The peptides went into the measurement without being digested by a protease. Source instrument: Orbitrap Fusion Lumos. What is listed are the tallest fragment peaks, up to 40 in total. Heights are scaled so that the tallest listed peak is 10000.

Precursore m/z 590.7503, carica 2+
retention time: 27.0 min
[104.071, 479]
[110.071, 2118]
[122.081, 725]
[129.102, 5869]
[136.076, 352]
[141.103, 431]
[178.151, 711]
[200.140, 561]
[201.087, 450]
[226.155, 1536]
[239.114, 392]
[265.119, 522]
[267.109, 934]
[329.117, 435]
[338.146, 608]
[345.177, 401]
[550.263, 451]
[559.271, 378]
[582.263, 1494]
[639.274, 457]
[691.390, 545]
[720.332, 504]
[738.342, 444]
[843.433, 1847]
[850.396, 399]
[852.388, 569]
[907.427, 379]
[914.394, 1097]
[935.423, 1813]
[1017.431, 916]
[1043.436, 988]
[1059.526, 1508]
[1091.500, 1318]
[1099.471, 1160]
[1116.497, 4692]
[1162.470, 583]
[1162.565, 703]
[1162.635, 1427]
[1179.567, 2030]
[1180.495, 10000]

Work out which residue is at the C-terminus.
Y = tyrosine.

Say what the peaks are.
y2 (329.12) | y7 (914.39) | y8 (1043.44) | b2 (267.11) | b5 (639.27) | b6 (738.34) | b7 (852.39) | y2-64 (265.12) | y7-64 (850.40) | b6-18 (720.33) | b8-64 (935.42) | a2 (239.11) | precursor (1180.50) | imm(H) (110.07) | imm(Y) (136.08)

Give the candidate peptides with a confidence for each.
HEDEKVNM(ox)Y
How sure: 99%
Other contenders: none in contention

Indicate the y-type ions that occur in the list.
y2, y7 and y8.

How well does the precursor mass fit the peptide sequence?
The m/z should be 590.7506 in theory, so the error is -0.5 ppm.

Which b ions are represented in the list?
b2, b5, b6 and b7.

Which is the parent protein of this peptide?
E3 ubiquitin-protein ligase Midline-1 (MID1, O15344), residues 178 to 186.